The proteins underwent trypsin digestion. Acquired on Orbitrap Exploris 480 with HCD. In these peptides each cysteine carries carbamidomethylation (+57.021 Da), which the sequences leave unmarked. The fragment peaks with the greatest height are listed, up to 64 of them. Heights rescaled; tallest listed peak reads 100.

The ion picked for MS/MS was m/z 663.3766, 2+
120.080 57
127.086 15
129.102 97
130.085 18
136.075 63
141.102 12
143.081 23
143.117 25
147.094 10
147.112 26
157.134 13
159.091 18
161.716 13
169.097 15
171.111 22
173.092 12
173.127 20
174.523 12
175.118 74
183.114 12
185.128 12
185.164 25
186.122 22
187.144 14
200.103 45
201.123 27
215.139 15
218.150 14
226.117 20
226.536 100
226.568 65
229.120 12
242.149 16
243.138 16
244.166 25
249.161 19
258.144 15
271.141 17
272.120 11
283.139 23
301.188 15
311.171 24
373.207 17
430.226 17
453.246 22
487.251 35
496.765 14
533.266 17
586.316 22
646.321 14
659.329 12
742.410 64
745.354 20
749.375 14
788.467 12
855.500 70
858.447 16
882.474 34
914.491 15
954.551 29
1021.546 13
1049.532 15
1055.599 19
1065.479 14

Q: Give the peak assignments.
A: 147.112 -> y1 +K, 373.207 -> y3 +PE, 430.226 -> y4 +G, 487.251 -> y5 +G, 586.316 -> y6 +V, 742.410 -> y8 +GV, 855.500 -> y9 +I, 954.551 -> y10 +V, 1055.599 -> y11 +T, 143.081 -> b2 +AA, 200.103 -> b3 +G, 271.141 -> b4 +A, 129.102 -> y1-H2O, 130.085 -> y1-NH3, 258.144 -> y2-H2O, 453.246 -> b6-H2O, 311.171 -> internal VGGP

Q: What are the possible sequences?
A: AAGATVIGVVGGPEK (prob. 99%)